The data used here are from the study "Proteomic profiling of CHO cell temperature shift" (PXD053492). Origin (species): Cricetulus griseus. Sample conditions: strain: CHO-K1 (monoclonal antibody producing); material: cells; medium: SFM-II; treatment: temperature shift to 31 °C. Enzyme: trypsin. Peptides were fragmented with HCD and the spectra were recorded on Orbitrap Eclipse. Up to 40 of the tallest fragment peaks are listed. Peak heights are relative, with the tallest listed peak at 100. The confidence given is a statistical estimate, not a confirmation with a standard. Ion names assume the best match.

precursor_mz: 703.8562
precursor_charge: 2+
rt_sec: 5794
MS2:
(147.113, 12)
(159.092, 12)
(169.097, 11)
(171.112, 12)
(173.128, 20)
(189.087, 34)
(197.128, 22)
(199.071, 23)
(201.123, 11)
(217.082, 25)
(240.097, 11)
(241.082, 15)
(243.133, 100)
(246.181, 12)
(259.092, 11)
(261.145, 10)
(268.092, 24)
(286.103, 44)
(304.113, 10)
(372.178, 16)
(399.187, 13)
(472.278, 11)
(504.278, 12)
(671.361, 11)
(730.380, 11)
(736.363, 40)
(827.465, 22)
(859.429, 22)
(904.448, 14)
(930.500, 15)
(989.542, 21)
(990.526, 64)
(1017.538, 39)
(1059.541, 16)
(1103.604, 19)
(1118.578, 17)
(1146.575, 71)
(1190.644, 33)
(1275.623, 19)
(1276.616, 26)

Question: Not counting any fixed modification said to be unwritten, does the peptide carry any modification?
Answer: No modification to report.

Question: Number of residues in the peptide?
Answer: Residue count: 12.

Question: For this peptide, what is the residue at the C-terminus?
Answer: Leucine or isoleucine, i.e. L/I.

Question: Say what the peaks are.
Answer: 243.133 is y2-H2O, 1146.575 is b10, 990.526 is y8, 286.103 is b3-H2O, 736.363 is b6, 1017.538 is b9, 189.087 is a2, 1190.644 is y10, 1276.616 is b11 isotope, 217.082 is b2, 199.071 is b2-H2O, 827.465 is y7, 989.542 is a9, 173.128 is int(SL-CO), 1275.623 is b11, 1103.604 is y9, 1118.578 is a10, 372.178 is y3-H2O, 241.082 is int(EE-H2O), 904.448 is b8, 399.187 is b4-H2O, 259.092 is int(EE), 201.123 is int(SL), 169.097 is int(PA), 671.361 is y6, 304.113 is b3, 261.145 is y2

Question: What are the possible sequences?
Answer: DTSLYRPALEEL (prob. 0.99)

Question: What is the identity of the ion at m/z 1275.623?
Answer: What appears at m/z 1275.623 is b11, namely the first 11 residues (DTSLYRPALEE), charge 1+.